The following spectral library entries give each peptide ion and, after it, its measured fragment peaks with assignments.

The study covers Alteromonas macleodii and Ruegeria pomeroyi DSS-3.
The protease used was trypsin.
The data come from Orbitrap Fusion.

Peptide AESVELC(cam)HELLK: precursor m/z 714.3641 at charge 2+
155.0817 / 23
157.1333 / 20
159.0916 / 45
159.1126 / 38
170.0602 / 15
173.0920 / 68 <a2>
175.1189 / 65
185.1282 / 17
187.1076 / 19
193.1083 / 32
199.1803 / 27
201.0868 / 78 <b2>
213.0864 / 17
227.1748 / 22
229.1179 / 22
230.1129 / 33
260.1960 / 24 <y2>
269.1059 / 45
270.1078 / 57 <b3-H2O>
272.1716 / 100
285.1552 / 22
288.1186 / 43 <b3>
298.1162 / 27
299.1711 / 16
306.1591 / 23
313.1868 / 18
315.1449 / 83
369.1749 / 16 <b4-H2O>
372.1660 / 92
403.1732 / 17
423.2025 / 14
431.1735 / 29
435.2010 / 16
457.2553 / 47
485.2486 / 28
502.3198 / 16 <y4>
532.2188 / 14
540.2219 / 27 <internal ELC(cam)H>
565.2403 / 20
570.2331 / 13
582.2679 / 28
599.2928 / 23
601.6973 / 17
614.3221 / 23 <y10 2+>
639.3827 / 18 <y5>
653.3070 / 22
669.2659 / 20
746.3525 / 14
766.3020 / 15
782.3616 / 24
799.4089 / 37 <y6>
859.4351 / 19
895.4318 / 15
912.4984 / 36 <y7>
958.4986 / 16
998.3914 / 20
1000.4602 / 17
1041.5343 / 52 <y8>
1055.4513 / 17 <b9>
1113.5393 / 15
1114.5422 / 18
1160.5651 / 50
1227.6487 / 27 <y10>
1291.5981 / 20
Confidence: high, 99%

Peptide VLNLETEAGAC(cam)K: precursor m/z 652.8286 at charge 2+
155.1176 / 3
183.1126 / 9
185.1646 / 100 <a2>
186.1233 / 2
191.1176 / 3
200.1390 / 37 <internal LN-CO>
211.1073 / 7
213.0878 / 3 <internal ET-H2O>
213.1594 / 58 <b2>
214.1182 / 2
215.1388 / 2 <internal LE-CO>
219.1125 / 3
228.1339 / 43 <internal LN>
231.0972 / 4 <internal ET>
243.1331 / 5 <internal LE>
260.1599 / 3
272.1049 / 2
282.1808 / 3
289.0961 / 5 <internal GAC(cam)>
289.1324 / 7 <y2-H2O>
290.1151 / 4 <y2-NH3>
296.1961 / 4
302.1337 / 3 <internal TEA>
307.1428 / 49 <y2>
327.2021 / 57 <b3>
340.1488 / 4
341.2177 / 6 <internal LNL>
342.1285 / 3
357.1761 / 13 <internal NLE>
360.1323 / 4 <internal AGAC(cam)>
378.1801 / 15 <y3>
392.1642 / 4
395.2640 / 2
412.1792 / 3
412.2909 / 5 <a4>
425.2395 / 5
430.1920 / 3
435.2016 / 41 <y4>
440.2141 / 3
440.2860 / 5 <b4>
453.2340 / 3
456.2451 / 3
470.1876 / 4
506.2388 / 49 <y5>
541.2219 / 3
559.2329 / 2
617.2696 / 6 <y6-H2O>
635.2795 / 20 <y6>
718.3168 / 3 <y7-H2O>
736.3281 / 65 <y7>
769.3381 / 2
829.3488 / 3
847.3597 / 18 <y8-H2O>
865.3706 / 64 <y8>
960.4452 / 3 <y9-H2O>
978.4547 / 35 <y9>
988.4395 / 5
1057.4625 / 3
1074.4889 / 5 <y10-H2O>
1075.4717 / 14 <y10-NH3>
1092.4974 / 55 <y10>
1188.5576 / 4 <y11-NH3>
1205.5831 / 7 <y11>
1216.5475 / 3
Confidence: high, 99%